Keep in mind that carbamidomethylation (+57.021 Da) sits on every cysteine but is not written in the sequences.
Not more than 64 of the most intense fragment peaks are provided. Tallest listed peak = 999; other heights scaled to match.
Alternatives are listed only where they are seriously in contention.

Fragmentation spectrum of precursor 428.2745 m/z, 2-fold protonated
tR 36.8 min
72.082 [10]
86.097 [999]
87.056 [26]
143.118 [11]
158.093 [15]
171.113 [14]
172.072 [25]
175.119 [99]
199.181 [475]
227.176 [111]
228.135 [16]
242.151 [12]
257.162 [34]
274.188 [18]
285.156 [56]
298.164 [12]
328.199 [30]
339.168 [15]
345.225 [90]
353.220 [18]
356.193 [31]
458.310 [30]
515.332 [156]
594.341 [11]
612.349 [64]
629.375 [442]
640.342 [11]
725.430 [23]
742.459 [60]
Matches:
1. LLNGLAVR 99%
Modified residues: none | Error: +0.8 ppm | Matched intensity: 98% | Bond coverage: 7 of 7 | Protein: 40S ribosomal protein S3 (FUG_LOCUS465452, A0A2H3HTA7) | Organism: Gibberella zeae | Observed mass: 854.534 Da | Residues whose order the peaks leave open: none
Fragment ions: Imm-V (72.08) | Imm-L/I (86.10) | Imm-N (87.06) | int GL-28 (143.12) | y1-17 (158.09) | int GL (171.11) | int NG (172.07) | y1 (175.12) | a2 (199.18) | b2 (227.18) | int LN (228.14) | int GLA (242.15) | y2-17 (257.16) | y2 (274.19) | int LNG (285.16) | y3-17 (328.20) | y3 (345.23) | int NGLA (356.19) | y4 (458.31) | y5 (515.33) | y6-17 (612.35) | y6 (629.38) | y7-17 (725.43) | y7 (742.46)

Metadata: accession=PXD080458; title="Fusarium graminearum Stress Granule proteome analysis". The sample derives from Fusarium graminearum. Sample details: extract: stress granule-enriched fraction. Digest: trypsin. Recorded on Q Exactive.